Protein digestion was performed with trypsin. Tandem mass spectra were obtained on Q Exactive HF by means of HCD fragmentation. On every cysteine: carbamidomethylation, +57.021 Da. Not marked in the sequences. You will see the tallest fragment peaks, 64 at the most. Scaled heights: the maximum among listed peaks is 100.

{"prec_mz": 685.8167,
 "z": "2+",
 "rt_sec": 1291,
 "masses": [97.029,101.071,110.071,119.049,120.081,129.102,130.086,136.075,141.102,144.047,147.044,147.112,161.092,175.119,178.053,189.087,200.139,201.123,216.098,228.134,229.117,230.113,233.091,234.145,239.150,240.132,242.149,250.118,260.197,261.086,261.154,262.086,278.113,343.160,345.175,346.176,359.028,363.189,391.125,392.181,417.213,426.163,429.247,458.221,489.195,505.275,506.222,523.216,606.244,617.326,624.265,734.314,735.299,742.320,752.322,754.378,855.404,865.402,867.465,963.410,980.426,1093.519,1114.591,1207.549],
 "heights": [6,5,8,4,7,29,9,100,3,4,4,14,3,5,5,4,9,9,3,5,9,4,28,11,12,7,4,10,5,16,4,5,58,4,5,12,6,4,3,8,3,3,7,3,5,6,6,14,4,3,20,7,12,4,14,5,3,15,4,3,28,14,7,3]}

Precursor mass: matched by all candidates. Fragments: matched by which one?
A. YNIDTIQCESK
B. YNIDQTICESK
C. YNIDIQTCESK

Answer C: YNIDIQTCESK. Number of matched b and y ions: 10 for A, 10 for B and 12 for C.

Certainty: 99%
Identified fragments: Q immonium (101.07) | y(1)-H2O (129.10) | y(1)-NH3 (130.09) | Y immonium (136.08) | y(1) (147.11) | NI-CO internal (200.14) | ID-CO internal (201.12) | NI internal (228.13) | ID internal (229.12) | QT internal (230.11) | y(2) (234.15) | IQ internal (242.15) | a(2) (250.12) | b(2)-NH3 (261.09) | TC internal (262.09) | b(2) (278.11) | NID internal (343.16) | y(3)-H2O (345.18) | y(3) (363.19) | TCE internal (391.13) | DIQT internal (458.22) | b(4)-NH3 (489.20) | b(4) (506.22) | y(4) (523.22) | y(5)-H2O (606.24) | y(5) (624.27) | y(6)-H2O (734.31) | y(6)-NH3 (735.30) | y(6) (752.32) | y(7) (865.40) | y(8)-NH3 (963.41) | y(8) (980.43) | y(9) (1093.52) | y(10) (1207.55)